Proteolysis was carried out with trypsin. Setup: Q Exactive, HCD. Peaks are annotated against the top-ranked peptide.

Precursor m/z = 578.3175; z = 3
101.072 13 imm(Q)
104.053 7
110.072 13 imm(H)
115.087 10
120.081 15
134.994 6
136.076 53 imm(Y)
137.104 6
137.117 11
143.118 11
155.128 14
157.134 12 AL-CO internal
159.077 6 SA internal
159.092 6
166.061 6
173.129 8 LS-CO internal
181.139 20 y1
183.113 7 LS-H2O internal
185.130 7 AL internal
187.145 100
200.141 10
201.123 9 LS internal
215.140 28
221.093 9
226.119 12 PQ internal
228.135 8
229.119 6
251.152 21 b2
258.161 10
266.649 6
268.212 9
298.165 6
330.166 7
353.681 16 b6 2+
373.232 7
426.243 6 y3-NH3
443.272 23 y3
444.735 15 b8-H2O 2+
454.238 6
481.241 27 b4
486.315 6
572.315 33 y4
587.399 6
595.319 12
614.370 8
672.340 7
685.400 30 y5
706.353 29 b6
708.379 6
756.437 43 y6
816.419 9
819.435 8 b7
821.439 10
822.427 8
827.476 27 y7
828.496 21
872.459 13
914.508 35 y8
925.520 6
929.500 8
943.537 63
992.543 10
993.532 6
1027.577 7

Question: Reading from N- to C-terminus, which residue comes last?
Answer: R, that is, arginine.

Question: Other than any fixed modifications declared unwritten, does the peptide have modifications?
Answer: Yes, it is modified: a heavy SILAC label on R15.

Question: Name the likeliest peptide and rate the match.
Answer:
1. IHTEPQLSAALEYVR(+6)	0.99

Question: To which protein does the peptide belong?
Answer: Glutamine--tRNA ligase (QARS1, P47897), residues 81 to 95.

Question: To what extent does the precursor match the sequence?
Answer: Referenced to the computed m/z of 578.3156, the error is +3.2 ppm.